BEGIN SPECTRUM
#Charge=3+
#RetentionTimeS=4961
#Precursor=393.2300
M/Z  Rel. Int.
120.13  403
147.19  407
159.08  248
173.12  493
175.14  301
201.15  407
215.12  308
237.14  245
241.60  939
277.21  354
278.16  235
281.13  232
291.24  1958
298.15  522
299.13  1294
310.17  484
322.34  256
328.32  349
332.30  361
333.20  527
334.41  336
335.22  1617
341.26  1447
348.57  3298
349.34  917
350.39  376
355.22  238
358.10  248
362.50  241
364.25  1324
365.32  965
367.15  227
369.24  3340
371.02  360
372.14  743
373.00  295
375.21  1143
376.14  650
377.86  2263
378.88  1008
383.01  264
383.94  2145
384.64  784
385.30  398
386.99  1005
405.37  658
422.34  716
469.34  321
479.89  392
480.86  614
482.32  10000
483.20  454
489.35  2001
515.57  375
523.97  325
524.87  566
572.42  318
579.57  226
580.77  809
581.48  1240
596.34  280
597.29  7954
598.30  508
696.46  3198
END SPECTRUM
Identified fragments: y1 = 147.19, y3 = 335.22, y4 = 482.32, y5 = 597.29, y5++ = 299.13, y7++ = 405.37, b3 = 369.24, b5 = 581.48, b5++ = 291.24, b7++ = 422.34, a3 = 341.26, y4++ or b4++ = 241.60, y6++ or b6++ = 348.57, b6 or y6 = 696.46, immonium F = 120.13, y4 13C = 483.20, y5 13C = 598.30
Top hit: RIVLVDFGMK
Probability: 99%
Also possible: nothing close
Chemical formula: C54H92N14O13S | Theoretical neutral mass: 1176.6689 Da | Precursor error: -0.6 ppm | Bond coverage: 5 of 9 | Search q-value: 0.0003 | From protein: Carbamoyl phosphate synthase pyrimidine-specific small chain (pyrAA, P25993) | Neutral mass: 1176.668 Da

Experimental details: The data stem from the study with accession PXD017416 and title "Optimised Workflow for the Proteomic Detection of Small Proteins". The sample comes from Bacillus subtilis subsp. subtilis str. 168. The protease here was trypsin. Fragmentation was carried out by CID. Fragment masses are of low resolution, good to about 0.5 m/z.